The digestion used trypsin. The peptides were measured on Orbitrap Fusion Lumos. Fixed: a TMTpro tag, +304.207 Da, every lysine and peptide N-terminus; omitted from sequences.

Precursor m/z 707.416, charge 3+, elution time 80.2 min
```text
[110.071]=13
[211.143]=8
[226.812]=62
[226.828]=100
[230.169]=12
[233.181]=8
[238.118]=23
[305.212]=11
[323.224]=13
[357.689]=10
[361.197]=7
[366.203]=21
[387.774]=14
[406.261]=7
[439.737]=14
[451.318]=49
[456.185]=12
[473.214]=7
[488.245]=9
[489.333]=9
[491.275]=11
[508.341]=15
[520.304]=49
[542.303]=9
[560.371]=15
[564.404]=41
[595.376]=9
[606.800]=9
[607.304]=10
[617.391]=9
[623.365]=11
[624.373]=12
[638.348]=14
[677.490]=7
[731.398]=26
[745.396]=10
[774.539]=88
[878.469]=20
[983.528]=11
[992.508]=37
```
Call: TNPNFNPASVPLLK (0.99)
Modified residues: only the fixed ones
Monoisotopic mass: 2119.2287 Da
Explained intensity: 44%
Bond coverage: 9 of 13
Neutral mass: 2119.226 Da
Order taken from the database: P3-N4, P7-V10
Ions assigned: {"y4": 774.54, "y1": 451.32, "b2": 520.30, "y2": 564.40, "b6": 992.51, "b4": 731.40, "b5": 878.47, "y4^2+": 387.77, "tag ion": 305.21, "int. PL": 211.14, "b1": 406.26, "y3": 677.49, "int. NPNF": 473.21}